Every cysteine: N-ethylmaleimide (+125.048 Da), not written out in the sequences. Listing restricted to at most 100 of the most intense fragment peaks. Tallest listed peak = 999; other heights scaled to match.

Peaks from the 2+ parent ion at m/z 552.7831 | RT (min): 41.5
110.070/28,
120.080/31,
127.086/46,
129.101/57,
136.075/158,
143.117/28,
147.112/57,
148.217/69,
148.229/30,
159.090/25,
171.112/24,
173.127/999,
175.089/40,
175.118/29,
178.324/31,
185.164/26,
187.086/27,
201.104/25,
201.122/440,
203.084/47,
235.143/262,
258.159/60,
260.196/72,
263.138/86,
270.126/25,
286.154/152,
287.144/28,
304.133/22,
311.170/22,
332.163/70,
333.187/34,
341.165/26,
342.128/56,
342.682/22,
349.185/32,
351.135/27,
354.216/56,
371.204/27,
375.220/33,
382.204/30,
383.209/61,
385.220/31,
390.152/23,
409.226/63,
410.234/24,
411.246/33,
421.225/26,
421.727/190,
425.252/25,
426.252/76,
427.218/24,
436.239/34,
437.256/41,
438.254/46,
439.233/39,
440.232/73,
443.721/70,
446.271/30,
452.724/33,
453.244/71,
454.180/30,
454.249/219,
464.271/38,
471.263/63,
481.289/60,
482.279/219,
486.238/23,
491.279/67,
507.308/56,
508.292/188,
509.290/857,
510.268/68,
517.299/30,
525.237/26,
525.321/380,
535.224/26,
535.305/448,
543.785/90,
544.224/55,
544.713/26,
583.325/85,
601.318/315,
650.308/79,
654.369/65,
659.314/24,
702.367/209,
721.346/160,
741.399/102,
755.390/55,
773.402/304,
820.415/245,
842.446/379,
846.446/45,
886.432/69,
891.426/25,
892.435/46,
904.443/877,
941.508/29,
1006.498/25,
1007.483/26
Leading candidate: TVMATPEDLK
How sure: very high, 99%
Modifications: none
Molecular formula: C47H81N11O17S
Theoretical neutral mass: 1103.5533 Da
Intensity explained: 36%
Backbone bonds with an ion: 7 of 9
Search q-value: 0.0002
Measured neutral mass: 1103.552 Da
Specificity: one end was not made by the enzyme
Order not fixed by the main ion series: T1-V2, P6-E7
Matched peaks:
147.112,y1+
260.196,y2+
375.220,y3+
601.318,y5+
702.367,y6+
773.402,y7+
904.443,y8+
452.724,y8++
201.122,b2+
332.163,b3+
129.101,y1-H2O+
342.682,y6-H2O++
755.390,y7-H2O+
886.432,y8-H2O+
443.721,y8-H2O++
486.238,b5-H2O+
173.127,a2+
304.133,internal-MAT
342.128,internal-PED

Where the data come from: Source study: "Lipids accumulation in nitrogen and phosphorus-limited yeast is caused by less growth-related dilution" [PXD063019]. Species in the dataset: Yarrowia lipolytica and Rhodotorula toruloides. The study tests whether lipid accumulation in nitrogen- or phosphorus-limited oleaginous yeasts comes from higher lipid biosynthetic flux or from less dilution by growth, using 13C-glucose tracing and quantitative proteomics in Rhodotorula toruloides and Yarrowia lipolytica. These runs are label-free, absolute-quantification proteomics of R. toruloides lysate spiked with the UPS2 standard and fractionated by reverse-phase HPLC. The sample: strain: IFO0880; material: cells; method: label-free data-dependent acquisition, Orbitrap Fusion Lumos. Digest: trypsin. The technique used to fragment the peptides was HCD.